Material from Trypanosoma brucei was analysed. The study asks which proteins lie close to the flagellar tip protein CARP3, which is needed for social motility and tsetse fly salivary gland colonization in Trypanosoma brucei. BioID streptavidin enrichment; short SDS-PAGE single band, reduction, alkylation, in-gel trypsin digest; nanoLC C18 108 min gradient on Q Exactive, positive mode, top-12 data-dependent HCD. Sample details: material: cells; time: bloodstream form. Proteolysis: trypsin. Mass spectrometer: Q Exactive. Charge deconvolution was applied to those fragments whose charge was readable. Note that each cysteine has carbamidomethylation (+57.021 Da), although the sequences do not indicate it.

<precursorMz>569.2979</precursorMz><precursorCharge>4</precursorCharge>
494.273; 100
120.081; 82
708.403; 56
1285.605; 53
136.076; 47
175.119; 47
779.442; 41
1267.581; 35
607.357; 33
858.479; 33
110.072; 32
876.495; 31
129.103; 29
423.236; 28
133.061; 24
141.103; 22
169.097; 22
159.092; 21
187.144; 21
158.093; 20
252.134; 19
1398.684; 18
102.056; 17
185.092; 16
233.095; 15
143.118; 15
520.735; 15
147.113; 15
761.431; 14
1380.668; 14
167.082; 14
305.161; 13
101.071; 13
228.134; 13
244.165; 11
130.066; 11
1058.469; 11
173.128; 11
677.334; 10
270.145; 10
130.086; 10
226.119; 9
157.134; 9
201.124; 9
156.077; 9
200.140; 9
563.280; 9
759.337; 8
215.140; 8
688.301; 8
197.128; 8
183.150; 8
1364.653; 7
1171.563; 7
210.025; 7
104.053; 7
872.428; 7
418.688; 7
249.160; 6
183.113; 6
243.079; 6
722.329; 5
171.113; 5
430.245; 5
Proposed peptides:
1) EMDKVHNFGLNLPATIATFR 0.99
Modifications: none
Chemical formula: C102H160N28O29S
Monoisotopic mass: 2273.1627 Da
Intensity explained: 73%
Backbone bonds with an ion: 10 of 19
Protein match: 6-phosphogluconate dehydrogenase, decarboxylating (GND, P31072)
Identified fragments:
* 102.056 = a1
* 104.053 = imm. M
* 110.072 = imm. H
* 120.081 = imm. F
* 141.103 = int PA-CO
* 143.118 = int GL-CO
* 158.093 = y1-NH3
* 169.097 = int PA
* 171.113 = int GL
* 175.119 = y1
* 187.144 = int TI-CO
* 197.128 = int TI-H2O
* 200.140 = int LN-CO
* 215.140 = int TI
* 228.134 = int LN
* 233.095 = a2
* 243.079 = b2-H2O
* 252.134 = int PAT-H2O
* 270.145 = int PAT
* 305.161 = y2-NH3
* 418.688 = b7-H2O^2+
* 423.236 = y3
* 494.273 = y4
* 520.735 = b9-H2O^2+
* 607.357 = y5
* 708.403 = y6
* 722.329 = b6-H2O
* 761.431 = y7-H2O
* 779.442 = y7
* 858.479 = y8-H2O
* 876.495 = y8
* 1058.469 = b9
* 1171.563 = b10
* 1267.581 = b11-H2O
* 1285.605 = b11
* 1380.668 = b12-H2O
* 1398.684 = b12